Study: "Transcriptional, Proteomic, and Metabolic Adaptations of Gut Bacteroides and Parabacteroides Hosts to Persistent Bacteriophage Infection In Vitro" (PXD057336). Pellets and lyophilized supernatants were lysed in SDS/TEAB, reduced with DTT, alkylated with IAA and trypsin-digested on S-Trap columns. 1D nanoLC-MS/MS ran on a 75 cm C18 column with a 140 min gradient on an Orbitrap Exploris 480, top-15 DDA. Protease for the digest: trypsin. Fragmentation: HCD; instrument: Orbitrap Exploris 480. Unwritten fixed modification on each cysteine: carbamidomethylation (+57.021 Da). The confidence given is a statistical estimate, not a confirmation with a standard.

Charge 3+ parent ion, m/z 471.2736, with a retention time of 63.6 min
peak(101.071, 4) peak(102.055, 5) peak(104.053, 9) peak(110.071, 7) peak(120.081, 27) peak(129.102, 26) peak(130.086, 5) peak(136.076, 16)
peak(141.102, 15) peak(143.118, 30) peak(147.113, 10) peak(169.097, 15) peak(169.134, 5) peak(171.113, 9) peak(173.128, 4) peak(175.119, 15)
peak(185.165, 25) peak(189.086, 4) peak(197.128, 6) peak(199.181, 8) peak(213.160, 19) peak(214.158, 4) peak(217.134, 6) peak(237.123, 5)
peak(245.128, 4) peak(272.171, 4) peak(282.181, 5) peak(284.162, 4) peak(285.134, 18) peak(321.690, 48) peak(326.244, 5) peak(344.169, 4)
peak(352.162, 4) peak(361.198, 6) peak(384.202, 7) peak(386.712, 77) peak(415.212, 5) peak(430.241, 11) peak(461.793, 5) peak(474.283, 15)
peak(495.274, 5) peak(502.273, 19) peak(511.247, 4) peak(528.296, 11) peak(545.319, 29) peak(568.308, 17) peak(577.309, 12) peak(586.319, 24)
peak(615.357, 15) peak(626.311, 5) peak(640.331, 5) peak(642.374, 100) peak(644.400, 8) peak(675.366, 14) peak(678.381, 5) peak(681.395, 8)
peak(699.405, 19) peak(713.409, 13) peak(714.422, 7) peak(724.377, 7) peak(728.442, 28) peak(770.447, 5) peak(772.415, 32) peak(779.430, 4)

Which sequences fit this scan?
SSKPVSIAPALWR, high, 99%

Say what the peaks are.
y(1) at 175.119, IAP internal at 282.181, PVS internal at 284.162, y(5)²⁺ at 321.690, y(2)-NH3 at 344.169, y(2) at 361.198, y(3) at 474.283, y(4)-NH3 at 528.296, y(4) at 545.319, b(6)-H2O at 568.308, b(6) at 586.319, y(5) at 642.374, b(7)-H2O at 681.395, b(7) at 699.405, y(6) at 713.409, b(8) at 770.447
Probably co-isolated: VILIGNVGR (2+), giving b(2) at 213.160, b(3) at 326.244, y(5) at 502.273, y(6) at 615.357, y(7) at 728.442